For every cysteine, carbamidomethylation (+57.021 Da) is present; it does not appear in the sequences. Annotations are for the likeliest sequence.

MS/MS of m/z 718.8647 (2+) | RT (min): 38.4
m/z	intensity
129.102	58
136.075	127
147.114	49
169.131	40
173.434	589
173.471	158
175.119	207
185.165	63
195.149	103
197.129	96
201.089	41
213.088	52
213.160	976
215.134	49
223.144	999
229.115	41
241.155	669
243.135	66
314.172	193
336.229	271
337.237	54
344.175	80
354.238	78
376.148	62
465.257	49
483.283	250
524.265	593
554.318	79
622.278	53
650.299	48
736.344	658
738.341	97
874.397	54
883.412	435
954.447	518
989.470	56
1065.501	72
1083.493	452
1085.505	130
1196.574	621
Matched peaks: imm. Y at 136.075, y1+ at 175.119, int EA at 201.089, int PD at 213.088, a2+ at 213.160, b2-H2O+ at 223.144, b2+ at 241.155, int LE at 243.135, int LEA at 314.172, b3-H2O+ at 336.229, y2-NH3+ at 344.175, b3+ at 354.238, int PDY at 376.148, b4+ at 483.283, y3+ at 524.265, b5+ at 554.318, y5+ at 736.344, y6+ at 883.412, y7+ at 954.447, y8+ at 1083.493, y9+ at 1196.574
Candidate sequences: {"(+26)-ITLEAFPDYWR": 0.85}
Modifications: an acetaldehyde adduct on the N-terminus
Calculated mass: 1435.7136 Da
Explained intensity: 80%
Bonds covered: 7 of 10
Protein: ABC transporter, substrate-binding protein, family 5 (oppA3, D5RBV3)
Protein positions: 205-215
Measured neutral mass: 1435.715 Da
Stretches of unproven order: I1-T2, P7-D8, Y9-W10

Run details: Sample from Fusobacterium nucleatum subsp. nucleatum ATCC 23726. Proteins alkylated, acetone precipitated and trypsin digested; peptides desalted and analysed by nano LC-MS/MS on an Orbitrap Fusion with PicoView ion source. Conditions of this sample: strain: ATCC 23726. Cleaved with trypsin. Mass spectrometer Orbitrap Fusion, fragmentation HCD.